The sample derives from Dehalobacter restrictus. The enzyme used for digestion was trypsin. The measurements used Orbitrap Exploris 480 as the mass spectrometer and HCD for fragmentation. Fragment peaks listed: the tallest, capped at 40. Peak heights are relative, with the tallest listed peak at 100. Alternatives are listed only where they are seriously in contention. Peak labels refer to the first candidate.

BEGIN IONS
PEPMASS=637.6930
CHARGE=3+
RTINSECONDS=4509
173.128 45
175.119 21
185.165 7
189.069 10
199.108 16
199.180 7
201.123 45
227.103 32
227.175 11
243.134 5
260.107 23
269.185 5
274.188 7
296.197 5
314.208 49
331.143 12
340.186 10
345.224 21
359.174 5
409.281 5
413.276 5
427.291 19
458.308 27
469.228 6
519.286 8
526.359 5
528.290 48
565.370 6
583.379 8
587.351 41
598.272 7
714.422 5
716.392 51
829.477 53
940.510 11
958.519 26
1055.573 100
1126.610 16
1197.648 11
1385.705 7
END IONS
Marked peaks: 173.128 a2, 175.119 y1, 189.069 internal GM, 199.108 internal PE-CO, 199.180 internal LI-CO, 201.123 b2, 227.103 internal PE, 227.175 internal LI, 243.134 internal EL, 260.107 internal GMA, 274.188 y2, 296.197 b3-H2O, 314.208 b3, 331.143 internal GMAA, 340.186 internal PEL, 345.224 y3, 359.174 internal VGMA, 409.281 b4-H2O, 427.291 b4, 458.308 y4, 469.228 internal PELE, 519.286 y9-H2O 2+, 526.359 b5, 528.290 y9 2+, 565.370 b6-H2O, 583.379 b6, 587.351 y5, 598.272 internal PELEE, 714.422 b7, 716.392 y6, 829.477 y7, 940.510 y8-H2O, 958.519 y8, 1055.573 y9, 1126.610 y10, 1197.648 y11, 1385.705 y13
Interpretation: SLILVGMAAPELEEIAVR 0.99
Theoretical neutral mass: 1910.0547 Da
Matched intensity: 98%
Source protein: UDP-N-acetylmuramoylalanine--D-glutamate ligase (murD, A0A857DK51)
Species: Dehalobacter restrictus
Measured neutral mass: 1910.057 Da
Stretches of unproven order: S1-L2